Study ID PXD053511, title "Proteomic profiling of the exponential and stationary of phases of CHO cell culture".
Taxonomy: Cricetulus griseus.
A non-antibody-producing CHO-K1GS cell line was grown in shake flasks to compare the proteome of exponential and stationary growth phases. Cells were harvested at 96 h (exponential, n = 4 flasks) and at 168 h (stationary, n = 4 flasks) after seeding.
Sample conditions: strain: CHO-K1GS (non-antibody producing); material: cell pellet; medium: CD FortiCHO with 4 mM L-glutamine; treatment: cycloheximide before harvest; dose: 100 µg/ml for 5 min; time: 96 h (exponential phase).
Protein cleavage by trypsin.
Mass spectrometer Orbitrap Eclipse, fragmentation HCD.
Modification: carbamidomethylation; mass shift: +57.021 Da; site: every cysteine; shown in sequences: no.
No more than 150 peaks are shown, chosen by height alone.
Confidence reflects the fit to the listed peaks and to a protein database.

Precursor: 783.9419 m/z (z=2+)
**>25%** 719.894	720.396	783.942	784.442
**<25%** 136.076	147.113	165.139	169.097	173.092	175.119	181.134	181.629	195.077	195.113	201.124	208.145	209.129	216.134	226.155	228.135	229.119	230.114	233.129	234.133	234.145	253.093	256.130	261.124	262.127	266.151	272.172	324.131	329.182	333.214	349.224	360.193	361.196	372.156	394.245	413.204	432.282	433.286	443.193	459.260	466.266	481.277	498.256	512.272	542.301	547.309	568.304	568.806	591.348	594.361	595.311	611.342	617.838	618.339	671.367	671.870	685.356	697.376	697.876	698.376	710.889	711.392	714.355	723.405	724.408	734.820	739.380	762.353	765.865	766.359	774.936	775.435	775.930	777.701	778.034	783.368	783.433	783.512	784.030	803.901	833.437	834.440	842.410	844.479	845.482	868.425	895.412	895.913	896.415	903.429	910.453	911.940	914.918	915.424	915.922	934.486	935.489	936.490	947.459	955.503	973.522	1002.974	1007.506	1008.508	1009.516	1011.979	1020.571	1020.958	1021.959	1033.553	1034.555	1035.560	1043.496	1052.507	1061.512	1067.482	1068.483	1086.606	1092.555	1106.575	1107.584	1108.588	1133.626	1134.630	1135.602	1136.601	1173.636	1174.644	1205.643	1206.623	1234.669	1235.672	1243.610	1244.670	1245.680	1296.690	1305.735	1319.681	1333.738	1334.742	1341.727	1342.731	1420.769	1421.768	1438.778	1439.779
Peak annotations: 147.113: y1 +K | 234.145: y2 +S | 333.214: y3 +V | 432.282: y4 +V | 547.309: y5 +D | 844.479: y8 +PSL | 973.522: y9 +E | 1086.606: y10 +L | 1173.636: y11 +S | 1244.670: y12 +A | 1341.727: y13 +P | 671.367: y13++ | 1438.778: y14 +P | 719.894: y14++ | 226.155: b2 +KP | 394.245: b4 +PA | 481.277: b5 +S | 594.361: b6 +L | 723.405: b7 +E | 1020.571: b10 +PSL | 1135.602: b11 +D | 568.304: b11++ | 1234.669: b12 +V | 617.838: b12++ | 1333.738: b13 +V | 1420.769: b14 +S | 710.889: b14++ | 216.134: y2-H2O | 955.503: y9-H2O | 208.145: b2-H2O | 209.129: b2-NH3 | 1305.735: a13 | 774.936: precursor-H2O++ | 783.942: precursor++ | 169.097: internal-PA | 195.113: internal-PP | 201.124: internal-SL | 229.119: internal-LD | 256.130: internal-PAS | 266.151: internal-PPA | 413.204: internal-PSLD | 466.266: internal-PPASL | 498.256: internal-PASLE | 512.272: internal-PSLDV | 595.311: internal-PPASLE | 611.342: internal-PSLDVV | 433.286: y4 M+1 | 568.806: b11++ M+1 | 618.339: b12++ M+1 | 671.870: y13++ M+1 | 711.392: b14++ M+1 | 720.396: y14++ M+1 | 724.408: b7 M+1 | 775.435: precursor-H2O++ M+1 | 775.930: precursor-H2O++ M+2 | 784.442: precursor++ M+1 | 845.482: y8 M+1 | 1136.601: b11 M+1 | 1174.644: y11 M+1 | 1235.672: b12 M+1 | 1245.680: y12 M+1 | 1334.742: b13 M+1 | 1342.731: y13 M+1 | 1421.768: b14 M+1 | 1439.779: y14 M+1
Rank 1: KPPASLEPSLDVVSK [very high]
Formula: C70H119N17O23
Calculated monoisotopic mass: 1565.8665 Da
Explained intensity: 77%
Cleavages seen: 12 of 14
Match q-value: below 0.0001
Neutral mass: 1565.869 Da